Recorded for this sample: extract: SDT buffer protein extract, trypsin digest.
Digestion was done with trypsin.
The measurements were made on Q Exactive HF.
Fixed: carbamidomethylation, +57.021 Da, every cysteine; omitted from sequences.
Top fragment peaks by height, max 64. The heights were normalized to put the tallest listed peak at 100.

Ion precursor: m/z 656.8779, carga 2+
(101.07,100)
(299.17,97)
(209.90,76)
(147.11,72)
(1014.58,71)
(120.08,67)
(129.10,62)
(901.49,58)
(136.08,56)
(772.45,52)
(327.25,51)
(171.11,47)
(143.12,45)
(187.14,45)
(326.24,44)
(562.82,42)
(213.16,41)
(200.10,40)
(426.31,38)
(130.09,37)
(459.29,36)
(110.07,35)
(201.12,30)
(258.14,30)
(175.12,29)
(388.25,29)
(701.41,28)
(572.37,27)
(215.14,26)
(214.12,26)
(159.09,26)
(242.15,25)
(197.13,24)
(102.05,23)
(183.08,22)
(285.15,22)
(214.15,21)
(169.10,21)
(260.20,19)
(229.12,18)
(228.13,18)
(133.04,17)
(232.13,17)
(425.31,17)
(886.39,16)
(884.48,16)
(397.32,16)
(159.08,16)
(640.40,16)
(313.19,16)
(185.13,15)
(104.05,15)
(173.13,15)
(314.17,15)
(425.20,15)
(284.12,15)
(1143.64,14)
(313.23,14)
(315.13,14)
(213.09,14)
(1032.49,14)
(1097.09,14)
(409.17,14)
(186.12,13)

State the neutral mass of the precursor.
M = (m/z − 1.00728) × 2 = 1311.741 Da.

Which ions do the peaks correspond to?
101.07 → immonium Q
102.05 → immonium E
129.10 → y1-H2O+
130.09 → y1-NH3+
143.12 → a2+
147.11 → y1+
171.11 → b2+
258.14 → y2-NH3+
299.17 → b3+
313.19 → int(AQL)
314.17 → int(LEA)
388.25 → y3+
459.29 → y4+
562.82 → y10-H2O++
572.37 → y5+
701.41 → y6+
772.45 → y7+
901.49 → y8+
1014.58 → y9+

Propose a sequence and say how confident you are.
VAQLEAELALQK
Assignment confidence: confident

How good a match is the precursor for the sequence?
The error is +1.1 ppm, given a calculated m/z of 656.8772.